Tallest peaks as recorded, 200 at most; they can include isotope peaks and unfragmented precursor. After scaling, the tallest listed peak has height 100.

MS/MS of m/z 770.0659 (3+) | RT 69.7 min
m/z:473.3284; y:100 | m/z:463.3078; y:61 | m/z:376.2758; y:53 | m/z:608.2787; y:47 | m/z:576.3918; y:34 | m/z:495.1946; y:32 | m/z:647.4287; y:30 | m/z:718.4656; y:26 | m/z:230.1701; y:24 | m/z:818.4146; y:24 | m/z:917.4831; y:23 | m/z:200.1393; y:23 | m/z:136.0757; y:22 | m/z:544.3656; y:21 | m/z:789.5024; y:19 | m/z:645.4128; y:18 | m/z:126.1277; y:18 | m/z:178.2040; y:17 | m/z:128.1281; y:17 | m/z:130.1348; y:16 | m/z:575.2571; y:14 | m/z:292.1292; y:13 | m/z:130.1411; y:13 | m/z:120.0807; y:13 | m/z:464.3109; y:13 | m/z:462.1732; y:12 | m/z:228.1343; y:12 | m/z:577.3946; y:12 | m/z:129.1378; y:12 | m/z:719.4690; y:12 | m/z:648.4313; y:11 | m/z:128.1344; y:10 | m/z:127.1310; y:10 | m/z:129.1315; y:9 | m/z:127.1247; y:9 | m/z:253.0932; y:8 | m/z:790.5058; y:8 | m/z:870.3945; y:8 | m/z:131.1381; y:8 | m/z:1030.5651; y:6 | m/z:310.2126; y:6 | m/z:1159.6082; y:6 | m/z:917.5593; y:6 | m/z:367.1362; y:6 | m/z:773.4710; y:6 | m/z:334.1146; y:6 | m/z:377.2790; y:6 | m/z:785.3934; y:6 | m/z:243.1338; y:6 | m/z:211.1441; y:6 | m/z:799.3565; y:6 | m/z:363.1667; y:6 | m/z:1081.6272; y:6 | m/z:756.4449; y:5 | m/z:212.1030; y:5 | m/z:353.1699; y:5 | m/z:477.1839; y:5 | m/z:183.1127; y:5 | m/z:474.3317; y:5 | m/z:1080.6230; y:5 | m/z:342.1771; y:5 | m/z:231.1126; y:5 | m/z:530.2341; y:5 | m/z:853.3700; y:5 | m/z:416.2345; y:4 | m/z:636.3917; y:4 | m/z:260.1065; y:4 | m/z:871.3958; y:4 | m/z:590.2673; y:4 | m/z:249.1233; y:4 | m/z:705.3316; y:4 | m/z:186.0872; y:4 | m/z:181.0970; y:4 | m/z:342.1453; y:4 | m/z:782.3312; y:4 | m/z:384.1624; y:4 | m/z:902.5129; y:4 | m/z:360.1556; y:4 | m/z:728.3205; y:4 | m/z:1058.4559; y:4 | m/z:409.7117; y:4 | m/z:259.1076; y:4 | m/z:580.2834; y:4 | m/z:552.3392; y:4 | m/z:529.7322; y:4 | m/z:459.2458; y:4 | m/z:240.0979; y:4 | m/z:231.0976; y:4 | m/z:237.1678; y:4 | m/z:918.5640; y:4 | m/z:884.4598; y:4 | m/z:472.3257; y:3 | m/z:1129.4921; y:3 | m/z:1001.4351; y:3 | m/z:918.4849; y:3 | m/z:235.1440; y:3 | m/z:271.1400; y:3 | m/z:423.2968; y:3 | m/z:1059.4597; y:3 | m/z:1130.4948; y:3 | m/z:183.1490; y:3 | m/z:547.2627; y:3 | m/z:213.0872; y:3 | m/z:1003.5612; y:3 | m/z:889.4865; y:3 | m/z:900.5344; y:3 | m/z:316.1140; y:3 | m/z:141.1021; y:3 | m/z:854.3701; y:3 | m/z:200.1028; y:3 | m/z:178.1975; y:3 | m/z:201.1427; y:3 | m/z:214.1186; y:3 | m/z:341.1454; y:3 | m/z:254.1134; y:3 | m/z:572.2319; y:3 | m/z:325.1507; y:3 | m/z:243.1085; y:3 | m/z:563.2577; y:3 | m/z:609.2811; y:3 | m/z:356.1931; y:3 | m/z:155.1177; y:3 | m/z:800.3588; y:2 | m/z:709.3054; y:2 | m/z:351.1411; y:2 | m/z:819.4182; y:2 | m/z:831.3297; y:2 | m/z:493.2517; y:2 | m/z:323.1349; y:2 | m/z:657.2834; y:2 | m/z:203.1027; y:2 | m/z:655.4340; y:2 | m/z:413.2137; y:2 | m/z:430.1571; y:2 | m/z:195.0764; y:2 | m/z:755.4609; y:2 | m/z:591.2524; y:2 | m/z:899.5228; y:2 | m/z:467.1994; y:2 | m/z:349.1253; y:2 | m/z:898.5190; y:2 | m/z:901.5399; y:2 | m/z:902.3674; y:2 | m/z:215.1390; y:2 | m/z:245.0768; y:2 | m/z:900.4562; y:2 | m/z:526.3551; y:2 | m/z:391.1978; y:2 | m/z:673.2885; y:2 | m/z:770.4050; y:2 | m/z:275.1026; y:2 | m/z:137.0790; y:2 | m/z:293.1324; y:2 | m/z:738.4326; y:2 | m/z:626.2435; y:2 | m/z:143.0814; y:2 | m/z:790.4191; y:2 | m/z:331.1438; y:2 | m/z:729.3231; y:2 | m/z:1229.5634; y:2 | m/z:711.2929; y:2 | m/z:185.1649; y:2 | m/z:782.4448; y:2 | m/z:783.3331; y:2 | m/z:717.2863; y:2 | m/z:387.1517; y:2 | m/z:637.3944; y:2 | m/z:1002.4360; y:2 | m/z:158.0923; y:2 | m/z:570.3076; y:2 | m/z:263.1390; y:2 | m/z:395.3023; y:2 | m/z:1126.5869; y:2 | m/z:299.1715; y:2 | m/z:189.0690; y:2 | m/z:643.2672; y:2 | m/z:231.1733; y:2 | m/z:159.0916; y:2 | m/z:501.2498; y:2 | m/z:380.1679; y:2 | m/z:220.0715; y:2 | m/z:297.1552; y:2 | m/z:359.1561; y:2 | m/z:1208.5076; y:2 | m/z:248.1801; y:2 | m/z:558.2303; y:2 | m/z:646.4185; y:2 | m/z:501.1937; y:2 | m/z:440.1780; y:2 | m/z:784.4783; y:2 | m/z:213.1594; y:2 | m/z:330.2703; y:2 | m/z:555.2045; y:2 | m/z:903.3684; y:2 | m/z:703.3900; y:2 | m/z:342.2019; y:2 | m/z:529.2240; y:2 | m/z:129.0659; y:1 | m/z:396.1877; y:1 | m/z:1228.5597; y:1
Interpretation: NINADEAAAMGAVYQAAALSK[TMT6plex]
Reliability: almost certain, 99%
Mods: a TMT 6/10/11-plex tag on K21; Formula: C96[13C]4H163N26[15N]O33S; Calculated monoisotopic mass: 2307.1732 Da; Intensity explained: 47%; Source protein: Hypoxia up-regulated protein 1 (Hyou1, Q9JKR6); Species: Mus musculus; Neutral mass: 2307.176 Da; Residues the ladder does not order: N1-I2, D5-E6
Matched peaks:
463.3078  y2+
376.2758  y1+
576.3918  y3+
647.4287  y4+
718.4656  y5+
230.1701  tag ion
200.1393  a2+
136.0757  Y immonium
789.5024  y6+
126.1277  reporter ion
128.1281  reporter ion
130.1348  reporter ion
130.1411  reporter ion
464.3109  y2+ 13C
228.1343  b2+
577.3946  y3+ 13C
129.1378  reporter ion
719.4690  y5+ 13C
648.4313  y4+ 13C
128.1344  reporter ion
127.1310  reporter ion
129.1315  reporter ion
127.1247  reporter ion
790.5058  y6+ 13C
870.3945  b9+
131.1381  reporter ion
917.5593  y7+
377.2790  y1+ 13C
799.3565  b8+
363.1667  int YQA
1081.6272  y8+ 13C
1080.6230  y8+
342.1771  b3+
853.3700  b9-NH3+
260.1065  int AMG
871.3958  b9+ 13C
782.3312  b8-NH3+
728.3205  b7+
1058.4559  b11+
918.5640  y7+ 13C
1129.4921  b12+
1001.4351  b10+
271.1400  int QAA
1059.4597  b11+ 13C
1130.4948  b12+ 13C
900.5344  y7-NH3+
316.1140  int ADE
854.3701  b9-NH3+ 13C
201.1427  a2+ 13C
214.1186  int AAA
325.1507  b3-NH3+
800.3588  b8+ 13C
657.2834  b6+
413.2137  b4+
430.1571  int NADE
901.5399  y7-NH3+ 13C
391.1978  int VYQ
137.0790  Y immonium 13C
331.1438  int AAMG
729.3231  b7+ 13C
1229.5634  b13+ 13C
711.2929  b7-NH3+
783.3331  b8-NH3+ 13C
387.1517  int ADEA
1002.4360  b10+ 13C
299.1715  int INA
231.1733  tag ion 13C
396.1877  b4-NH3+
1228.5597  b13+

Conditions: Sample species: Mus musculus. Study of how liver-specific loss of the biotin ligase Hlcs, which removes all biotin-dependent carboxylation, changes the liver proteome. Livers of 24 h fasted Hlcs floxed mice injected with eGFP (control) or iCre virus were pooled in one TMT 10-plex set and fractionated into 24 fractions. Proteolysis was carried out with trypsin. The instrument was Orbitrap Fusion Lumos, and the fragmentation method was HCD.